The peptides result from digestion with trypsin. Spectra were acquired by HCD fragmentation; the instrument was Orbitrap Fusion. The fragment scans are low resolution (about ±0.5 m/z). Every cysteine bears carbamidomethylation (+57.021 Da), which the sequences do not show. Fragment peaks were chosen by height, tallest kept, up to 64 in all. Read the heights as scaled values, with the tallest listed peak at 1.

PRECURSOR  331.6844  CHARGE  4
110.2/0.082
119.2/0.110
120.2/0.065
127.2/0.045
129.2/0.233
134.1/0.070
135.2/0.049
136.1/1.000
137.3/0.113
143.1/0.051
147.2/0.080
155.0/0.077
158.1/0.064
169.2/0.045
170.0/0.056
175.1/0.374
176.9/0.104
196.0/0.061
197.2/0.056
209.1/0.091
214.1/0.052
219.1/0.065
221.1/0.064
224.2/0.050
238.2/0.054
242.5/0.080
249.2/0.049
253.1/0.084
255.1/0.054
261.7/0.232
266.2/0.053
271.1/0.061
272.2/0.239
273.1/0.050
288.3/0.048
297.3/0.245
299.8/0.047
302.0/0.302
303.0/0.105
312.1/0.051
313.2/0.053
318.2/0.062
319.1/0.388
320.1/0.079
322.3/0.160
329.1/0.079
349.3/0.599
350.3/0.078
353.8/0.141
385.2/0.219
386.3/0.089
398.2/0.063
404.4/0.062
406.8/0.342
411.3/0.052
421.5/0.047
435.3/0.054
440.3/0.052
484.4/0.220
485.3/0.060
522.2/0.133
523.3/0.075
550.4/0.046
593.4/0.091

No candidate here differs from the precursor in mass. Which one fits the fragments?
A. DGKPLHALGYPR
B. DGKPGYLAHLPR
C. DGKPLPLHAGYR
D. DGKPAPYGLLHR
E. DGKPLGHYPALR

DGKPGYLAHLPR, choice B.

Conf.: near certain
Assigned peaks: y_1 at 175.1, y_2 at 272.2, y_3 at 385.2, y_4 at 522.2, y_4(2+) at 261.7, y_5 at 593.4, y_5(2+) at 297.3, y_6(2+) at 353.8, y_7(2+) at 435.3, b_4 at 398.2, y_2-17 at 255.1, b_2-18 at 155.0, imm(H) at 110.2, imm(Y) at 136.1